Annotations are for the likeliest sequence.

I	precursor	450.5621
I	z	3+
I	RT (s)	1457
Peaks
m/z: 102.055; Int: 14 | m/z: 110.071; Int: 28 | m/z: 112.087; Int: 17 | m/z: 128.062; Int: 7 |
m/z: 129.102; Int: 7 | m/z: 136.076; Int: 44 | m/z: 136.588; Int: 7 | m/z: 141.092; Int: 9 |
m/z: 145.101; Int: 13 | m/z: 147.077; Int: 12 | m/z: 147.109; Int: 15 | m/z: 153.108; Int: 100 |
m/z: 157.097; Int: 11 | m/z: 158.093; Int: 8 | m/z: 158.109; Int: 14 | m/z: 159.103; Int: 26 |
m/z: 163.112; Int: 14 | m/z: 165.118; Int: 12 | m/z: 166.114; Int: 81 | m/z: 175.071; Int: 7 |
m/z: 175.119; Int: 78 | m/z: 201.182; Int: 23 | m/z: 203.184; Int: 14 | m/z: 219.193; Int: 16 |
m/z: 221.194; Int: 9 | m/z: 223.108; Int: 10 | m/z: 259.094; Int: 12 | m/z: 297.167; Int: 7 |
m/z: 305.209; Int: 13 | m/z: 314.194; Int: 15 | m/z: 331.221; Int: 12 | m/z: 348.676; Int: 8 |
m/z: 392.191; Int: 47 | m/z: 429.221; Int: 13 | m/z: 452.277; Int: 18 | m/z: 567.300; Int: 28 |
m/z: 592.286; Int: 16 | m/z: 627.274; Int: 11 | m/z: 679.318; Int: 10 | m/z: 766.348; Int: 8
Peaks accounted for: 175.119 y1 | 331.221 y2 | 166.114 y2^2+ | 348.676 y5^2+ | 392.191 y6^2+ | 452.277 b1 | 158.093 y1-17 | 314.194 y2-17 | 429.221 y3-17 | 592.286 y4-17 | 679.318 y5-17 | 766.348 y6-17 | 147.077 int SS-28 | 175.071 int SS | 112.087 imm(R-17) | 136.076 imm(Y)
ID: [iTRAQ8plex]-FDSSYDRR, 99%
PTMs: an iTRAQ 8-plex tag on the N-terminus
Calculated monoisotopic mass: 1348.6678 Da
Precursor error: -2.5 ppm
Explained intensity: 48%
Bonds covered: 5 of 7
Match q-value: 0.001
Precursor neutral mass: 1348.664 Da
Residues whose order the peaks leave open: S4-D6

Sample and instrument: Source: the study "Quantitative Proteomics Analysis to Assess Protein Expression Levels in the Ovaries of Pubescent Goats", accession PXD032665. Sample: Capra hircus. Sample conditions: strain: Anhui white goat; material: ovary; itraq mix: prepubertal and pubertal ovaries. The proteins were cleaved with trypsin. Mass spectrometer: Q Exactive HF.